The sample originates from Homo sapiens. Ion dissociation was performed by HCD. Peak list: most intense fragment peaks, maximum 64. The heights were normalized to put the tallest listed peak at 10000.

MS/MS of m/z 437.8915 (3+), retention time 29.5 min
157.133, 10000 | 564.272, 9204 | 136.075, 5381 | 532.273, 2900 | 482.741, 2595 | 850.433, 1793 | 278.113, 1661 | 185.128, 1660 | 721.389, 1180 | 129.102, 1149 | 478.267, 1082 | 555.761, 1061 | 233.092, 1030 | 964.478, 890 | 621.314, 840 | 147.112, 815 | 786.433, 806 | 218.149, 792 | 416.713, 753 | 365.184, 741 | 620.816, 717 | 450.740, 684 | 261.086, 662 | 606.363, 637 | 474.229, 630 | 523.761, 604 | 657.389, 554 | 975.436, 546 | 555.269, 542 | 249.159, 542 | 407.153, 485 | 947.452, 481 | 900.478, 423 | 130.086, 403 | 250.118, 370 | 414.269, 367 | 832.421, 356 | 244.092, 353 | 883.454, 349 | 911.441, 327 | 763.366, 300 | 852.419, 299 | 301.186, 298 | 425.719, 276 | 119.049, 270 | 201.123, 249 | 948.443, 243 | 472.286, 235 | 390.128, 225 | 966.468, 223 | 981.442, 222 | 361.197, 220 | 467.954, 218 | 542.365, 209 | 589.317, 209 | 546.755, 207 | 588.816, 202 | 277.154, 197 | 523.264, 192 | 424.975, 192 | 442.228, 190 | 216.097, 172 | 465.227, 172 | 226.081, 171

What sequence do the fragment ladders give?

At charge 3+, a precursor m/z of 437.8915 gives a neutral mass of 1310.653 Da.

With water plus a proton (19.018) as the starting point, the y ladder from the C-terminus reads:
y1 147.112: +128.094 = K
y2 218.149: +71.037 = A
y3 365.184: +147.035 = M(+15.99)
y4 478.267: +113.083 = L/I
y5 606.363: +128.096 = K
y6 721.389: +115.026 = D
y7 850.433: +129.044 = E
y8 964.478: +114.045 = N
From the last y ion up to MH+: 347.18 = unidentified residues

Putting the steps together: <gap 347.18>NEDKLM[Oxidation]AK. This is not a full sequence. Leu and Ile weigh the same, so both are written L.

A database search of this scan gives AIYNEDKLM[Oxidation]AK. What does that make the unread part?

347.18 Da is AIY, whose residues add up to 347.185.
Whole peptide: calculated 1310.654 Da, measured 1310.653.

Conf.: very high, 99%
Ion assignments: 129.102 = y1-H2O | 130.086 = y1-NH3 | 136.075 = immonium Y | 147.112 = y1 | 157.133 = a2 | 185.128 = b2 | 201.123 = y2-NH3 | 216.097 = internal NE-CO | 218.149 = y2 | 226.081 = internal NE-H2O | 244.092 = internal NE | 249.159 = internal IY-CO | 250.118 = internal YN-CO | 277.154 = internal IY | 278.113 = internal YN | 301.186 = y3-CH4SO | 361.197 = y6++ | 365.184 = y3 | 407.153 = internal YNE | 414.269 = y4-CH4SO | 416.713 = y7-H2O++ | 425.719 = y7++ | 450.740 = y8-CH4SO++ | 474.229 = y8-NH3++ | 478.267 = y4 | 482.741 = y8++ | 532.273 = y9-CH4SO++ | 542.365 = y5-CH4SO | 555.269 = y9-H2O++ | 555.761 = y9-NH3++ | 564.272 = y9++ | 588.816 = y10-CH4SO++ | 589.317 = y10-CH4SO++ M+1 | 606.363 = y5 | 620.816 = y10++ | 621.314 = y10++ M+1 | 657.389 = y6-CH4SO | 721.389 = y6 | 786.433 = y7-CH4SO | 832.421 = y7-H2O | 850.433 = y7 | 900.478 = y8-CH4SO | 947.452 = y8-NH3 | 964.478 = y8